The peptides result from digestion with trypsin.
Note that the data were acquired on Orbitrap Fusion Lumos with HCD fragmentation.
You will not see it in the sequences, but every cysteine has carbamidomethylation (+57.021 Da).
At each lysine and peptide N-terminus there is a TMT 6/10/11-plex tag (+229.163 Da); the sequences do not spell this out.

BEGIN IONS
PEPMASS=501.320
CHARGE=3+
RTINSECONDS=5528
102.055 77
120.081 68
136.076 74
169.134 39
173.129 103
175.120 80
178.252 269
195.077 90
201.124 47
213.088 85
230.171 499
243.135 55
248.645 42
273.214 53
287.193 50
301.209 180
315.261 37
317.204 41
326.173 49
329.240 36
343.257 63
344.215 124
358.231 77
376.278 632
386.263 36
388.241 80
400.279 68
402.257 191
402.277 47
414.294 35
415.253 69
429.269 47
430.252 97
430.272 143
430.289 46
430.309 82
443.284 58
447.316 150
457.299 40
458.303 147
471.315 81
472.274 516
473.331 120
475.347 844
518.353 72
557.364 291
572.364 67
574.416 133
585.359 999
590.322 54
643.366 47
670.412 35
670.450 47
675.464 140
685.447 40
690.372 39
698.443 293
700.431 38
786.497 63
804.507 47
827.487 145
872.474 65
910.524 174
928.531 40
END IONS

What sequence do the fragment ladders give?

The precursor is at m/z 501.320, its charge is 3+, and its neutral mass is 1500.938 Da.

y series | from C-terminus | start H2O + H+ (19.018):
y1 376.278: +357.260 = K(+229.16)
y2 475.347: +99.069 = V
y3 574.416: +99.069 = V
y4 675.464: +101.048 = T
y5 804.507: +129.043 = E
Gap between the last y ion and the whole peptide (MH+): 697.44 = unidentified residues

For the b series, read from the N-terminus and start from a proton (1.007):
b1 287.193: +286.186 = G with the terminal +229.16
b2 344.215: +57.022 = G
b3 415.253: +71.038 = A
b4 472.274: +57.021 = G
b5 585.359: +113.085 = L/I
b6 698.443: +113.084 = L/I
b7 827.487: +129.044 = E
b8 928.531: +101.044 = T
From the final b ion to the full peptide (MH+, water subtracted): 555.40 = unidentified residues

The matching sequence is GGAGLIETVVK, which has a calculated mass of 1500.928 Da. Telling L from I takes more than these masses.

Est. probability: 99%
Fragment annotation:
376.278  y1
475.347  y2
574.416  y3
675.464  y4
804.507  y5
287.193  b1
344.215  b2
415.253  b3
472.274  b4
585.359  b5
698.443  b6
827.487  b7
928.531  b8
786.497  y5-18
910.524  b8-18
557.364  a5
670.450  a6
173.129  int TV-28
201.124  int TV
243.135  int IE
102.055  imm(E)
230.171  whole tag